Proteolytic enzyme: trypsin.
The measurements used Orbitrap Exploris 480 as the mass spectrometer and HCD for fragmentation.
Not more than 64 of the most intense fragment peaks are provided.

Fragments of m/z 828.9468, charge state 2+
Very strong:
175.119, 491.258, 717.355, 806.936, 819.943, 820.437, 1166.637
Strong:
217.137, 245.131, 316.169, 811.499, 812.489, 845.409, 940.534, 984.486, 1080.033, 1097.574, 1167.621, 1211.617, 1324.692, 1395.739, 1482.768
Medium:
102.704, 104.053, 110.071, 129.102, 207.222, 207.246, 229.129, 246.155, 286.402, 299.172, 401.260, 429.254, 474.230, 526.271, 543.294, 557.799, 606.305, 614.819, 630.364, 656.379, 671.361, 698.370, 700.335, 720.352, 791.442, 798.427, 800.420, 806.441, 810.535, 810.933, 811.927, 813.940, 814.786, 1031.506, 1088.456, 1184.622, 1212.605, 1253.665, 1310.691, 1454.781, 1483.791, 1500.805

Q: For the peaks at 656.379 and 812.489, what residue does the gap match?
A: The gap amounts to 156.110; the matching residue is arginine (R) at residue mass 156.101.

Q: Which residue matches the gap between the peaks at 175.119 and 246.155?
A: The residue mass of alanine (A) is 71.037, which matches the gap of 71.036.

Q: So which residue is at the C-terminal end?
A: R = arginine.

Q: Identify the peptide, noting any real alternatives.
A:
1) MIALNIRQPESGTAR: very high

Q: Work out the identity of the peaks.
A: 104.053: imm M, 175.119: y1, 217.137: a2, 229.129: y2-NH3, 245.131: b2, 246.155: y2, 299.172: internal-ALN, 316.169: b3, 401.260: a4, 429.254: b4, 474.230: y5-NH3, 491.258: y5, 526.271: b5-NH3, 543.294: b5, 557.799: y10²⁺, 606.305: y11-NH3²⁺, 614.819: y11²⁺, 656.379: b6, 671.361: y12²⁺, 698.370: y13-NH3²⁺, 700.335: y7-NH3, 717.355: y7, 812.489: b7, 819.943: precursor-H2O²⁺, 820.437: precursor-NH3²⁺, 845.409: y8, 940.534: b8, 984.486: y9-NH3, 1097.574: y10-NH3, 1166.637: b10, 1211.617: y11-NH3, 1253.665: b11, 1310.691: b12, 1324.692: y12-NH3, 1395.739: y13-NH3, 1454.781: a14, 1482.768: b14

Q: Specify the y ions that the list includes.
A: y1, y2, y5, y7, y8, y10, y11 and y12.

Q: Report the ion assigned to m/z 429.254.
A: The peak at m/z 429.254 comes from b4, that is, the first 4 residues (MIAL), charge 1+.

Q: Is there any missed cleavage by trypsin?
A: Yes, 1; the enzyme did not cut after R7.

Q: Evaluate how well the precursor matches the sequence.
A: The theoretical m/z is 828.9461, which gives an error of +0.8 ppm.